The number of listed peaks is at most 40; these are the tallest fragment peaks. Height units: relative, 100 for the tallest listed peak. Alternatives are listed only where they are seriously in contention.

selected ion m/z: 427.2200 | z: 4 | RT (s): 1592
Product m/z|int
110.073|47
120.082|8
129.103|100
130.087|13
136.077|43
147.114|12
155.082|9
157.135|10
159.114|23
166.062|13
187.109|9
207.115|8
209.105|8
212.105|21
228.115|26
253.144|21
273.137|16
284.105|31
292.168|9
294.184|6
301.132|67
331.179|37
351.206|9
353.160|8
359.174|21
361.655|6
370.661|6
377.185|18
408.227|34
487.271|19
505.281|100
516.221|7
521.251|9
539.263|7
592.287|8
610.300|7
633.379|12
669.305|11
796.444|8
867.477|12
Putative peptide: YHASGHSVAYKPGGFK
ID confidence: confident, 99%
Next best: none
Precursor mass error: +8.0 ppm
Share of listed intensity explained: 77%
Species: Homo sapiens
Neutral mass: 1704.851 Da
Residues whose order the peaks leave open: Y1-H2, A3-G5, H6-S7
Labelled peaks:
505.281	y5
129.103	y1-H2O
301.132	b2
110.073	Imm-H
136.077	Imm-Y
408.227	y4
159.114	int. SV-CO
253.144	y5 2+
212.105	int. PGG
359.174	int. PGGF
273.137	a2
130.087	y1-NH3
633.379	y6
867.477	y8
147.114	y1
351.206	y3
292.168	int. YK
155.082	int. PG
187.109	int. SV
209.105	int. HA
592.287	b11-H2O 2+
796.444	y7
353.160	int. HASG
120.082	Imm-F
516.221	b5
370.661	b7 2+
361.655	b7-H2O 2+
294.184	y2

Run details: The sample originates from Homo sapiens. Fragmented by HCD.